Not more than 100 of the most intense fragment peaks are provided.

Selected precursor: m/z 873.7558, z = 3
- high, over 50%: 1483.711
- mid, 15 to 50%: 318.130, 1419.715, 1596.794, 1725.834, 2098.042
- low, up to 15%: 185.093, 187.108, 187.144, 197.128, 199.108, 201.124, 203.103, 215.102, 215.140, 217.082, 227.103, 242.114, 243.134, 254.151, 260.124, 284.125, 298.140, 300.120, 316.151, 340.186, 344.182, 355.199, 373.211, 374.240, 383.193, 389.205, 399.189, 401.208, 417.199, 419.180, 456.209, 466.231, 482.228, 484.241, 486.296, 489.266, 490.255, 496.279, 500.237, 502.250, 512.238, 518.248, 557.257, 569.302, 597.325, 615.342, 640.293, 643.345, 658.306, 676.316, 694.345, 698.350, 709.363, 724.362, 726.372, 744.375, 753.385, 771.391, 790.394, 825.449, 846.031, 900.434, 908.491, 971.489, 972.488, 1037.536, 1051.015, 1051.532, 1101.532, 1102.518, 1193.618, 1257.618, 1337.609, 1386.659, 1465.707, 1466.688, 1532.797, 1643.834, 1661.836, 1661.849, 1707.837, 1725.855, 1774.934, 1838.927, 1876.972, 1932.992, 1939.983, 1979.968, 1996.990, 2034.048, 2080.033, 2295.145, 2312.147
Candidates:
1. TTDVTGTIELPEGVEM(ox)VM(cam)PGDNIK (very weak)
Precursor neutral mass: 2618.246 Da
Fragment ions: 318.130 b3+; 300.120 b3-H2O+; 389.205 a4+; 1257.618 b12+; 203.103 b2+; 185.093 b2-H2O+; 417.199 b4+; 658.306 b7-H2O+; 643.345 y6+; 771.391 b8-H2O+; 518.248 b5+; 557.257 b6-H2O+; 374.240 y3+; 972.488 y17++; 500.237 b5-H2O+; 399.189 b4-H2O+; 676.316 b7+; 900.434 b9-H2O+; 1051.532 y19++; 490.255 a5+; 489.266 y4+

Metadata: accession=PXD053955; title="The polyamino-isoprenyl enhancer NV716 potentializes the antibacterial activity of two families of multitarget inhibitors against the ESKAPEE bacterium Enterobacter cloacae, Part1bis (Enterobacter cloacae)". Organism(s): Enterobacter cloacae. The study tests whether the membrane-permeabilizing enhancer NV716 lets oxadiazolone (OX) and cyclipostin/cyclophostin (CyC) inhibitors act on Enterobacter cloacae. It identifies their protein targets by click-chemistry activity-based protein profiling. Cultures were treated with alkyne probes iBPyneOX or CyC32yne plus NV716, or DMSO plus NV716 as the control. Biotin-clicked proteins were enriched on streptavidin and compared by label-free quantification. Cells treated overnight with probe plus NV716 were bead-lysed, clicked to desthiobiotin-PEG3-azide and enriched on streptavidin. Proteins ran briefly into a NuPAGE gel and were trypsin digested. LC-MS/MS ran on a Q Exactive Plus with HCD, label-free quantification. Sample details: strain: ATCC 23355; material: cell lysate; extract: streptavidin enrichment of click-labelled proteins. Proteins were subjected to digestion with trypsin. Acquisition was done on Q Exactive Plus. Peaks come from MaxQuant's processed lists, in which most multiply charged fragments are given as 1+.